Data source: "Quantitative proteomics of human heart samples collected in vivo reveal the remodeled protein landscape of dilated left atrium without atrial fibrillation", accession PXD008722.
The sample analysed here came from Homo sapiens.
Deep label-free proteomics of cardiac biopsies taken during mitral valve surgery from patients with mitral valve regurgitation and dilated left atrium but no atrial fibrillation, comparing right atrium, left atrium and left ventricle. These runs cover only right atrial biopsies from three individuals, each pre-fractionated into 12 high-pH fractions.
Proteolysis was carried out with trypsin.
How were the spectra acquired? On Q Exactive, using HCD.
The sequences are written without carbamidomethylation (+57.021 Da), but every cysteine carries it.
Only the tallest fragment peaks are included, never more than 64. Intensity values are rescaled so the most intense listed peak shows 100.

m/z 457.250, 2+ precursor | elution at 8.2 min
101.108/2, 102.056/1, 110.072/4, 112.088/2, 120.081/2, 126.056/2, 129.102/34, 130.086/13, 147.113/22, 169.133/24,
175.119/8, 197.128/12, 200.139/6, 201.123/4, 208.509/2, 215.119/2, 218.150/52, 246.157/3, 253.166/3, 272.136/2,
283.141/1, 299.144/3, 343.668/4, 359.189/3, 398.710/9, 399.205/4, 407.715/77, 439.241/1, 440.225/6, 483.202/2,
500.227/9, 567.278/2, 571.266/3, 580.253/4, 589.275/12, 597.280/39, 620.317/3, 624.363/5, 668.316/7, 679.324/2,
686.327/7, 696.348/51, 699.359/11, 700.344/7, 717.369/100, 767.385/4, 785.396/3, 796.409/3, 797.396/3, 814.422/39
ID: VPPRMDAK
Confidence: 99%
PTMs: none
Monoisotopic mass: 912.4851 Da
Matched intensity: 87%
Protein match: Serotransferrin (TF, P02787)
Precursor neutral mass: 912.485 Da
Order not shown by the fragments: R4-D6
Fragment assignments:
101.108 → Imm-K
112.088 → Imm-R-NH3
129.102 → y1-H2O
130.086 → y1-NH3
147.113 → y1
169.133 → a2
197.128 → b2
200.139 → y2-H2O
201.123 → y2-NH3
218.150 → y2
359.189 → y6++
398.710 → y7-H2O++
399.205 → y7-NH3++
407.715 → y7++
500.227 → internal PRMD
571.266 → internal PRMDA
597.280 → internal PPRMD
620.317 → y5
668.316 → internal PPRMDA
679.324 → b6-NH3
696.348 → b6
699.359 → y6-H2O
700.344 → y6-NH3
717.369 → y6
767.385 → b7
796.409 → y7-H2O
797.396 → y7-NH3
814.422 → y7